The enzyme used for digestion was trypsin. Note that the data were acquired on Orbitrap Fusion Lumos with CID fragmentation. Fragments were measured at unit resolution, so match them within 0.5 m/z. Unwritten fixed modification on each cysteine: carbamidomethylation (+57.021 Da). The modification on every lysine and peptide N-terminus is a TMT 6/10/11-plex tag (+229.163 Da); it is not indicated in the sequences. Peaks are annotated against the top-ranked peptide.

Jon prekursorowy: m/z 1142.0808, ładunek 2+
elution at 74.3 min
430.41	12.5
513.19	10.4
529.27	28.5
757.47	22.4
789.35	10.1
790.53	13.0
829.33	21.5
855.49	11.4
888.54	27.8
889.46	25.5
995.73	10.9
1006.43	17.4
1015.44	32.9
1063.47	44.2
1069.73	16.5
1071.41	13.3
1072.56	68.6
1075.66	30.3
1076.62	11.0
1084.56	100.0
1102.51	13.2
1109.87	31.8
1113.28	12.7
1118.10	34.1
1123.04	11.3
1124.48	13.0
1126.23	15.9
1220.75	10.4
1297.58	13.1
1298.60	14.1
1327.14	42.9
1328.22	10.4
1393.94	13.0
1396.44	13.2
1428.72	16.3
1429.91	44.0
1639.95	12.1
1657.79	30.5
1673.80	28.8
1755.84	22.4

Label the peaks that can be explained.
855.49 is y6; 1071.41 is y8 +TD; 1298.60 is y10 +QV; 1657.79 is y13 +YVP; 829.33 is y13²⁺; 430.41 is b2 +LS; 529.27 is b3 +V; 789.35 is b5 +PY; 888.54 is b6 +V; 1428.72 is b11; 513.19 is y4-H3PO4; 757.47 is y6-H3PO4; 1072.56 is y9-H3PO4; 1297.58 is y11-H3PO4; 1755.84 is y15-H3PO4

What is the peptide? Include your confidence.
LSVPYVPQVTDEDRLS[+79.9663]R (95%)

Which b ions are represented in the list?
b2, b3, b5, b6 and b11.

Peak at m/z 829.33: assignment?
m/z 829.33 is identified as y13²⁺, representing the last 13 residues (YVPQVTDEDRLSR), charge 2+.

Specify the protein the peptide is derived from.
Protein EFR3 homolog A (EFR3A, Q14156), residues 679 to 695.

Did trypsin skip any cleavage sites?
1 missed, following R14.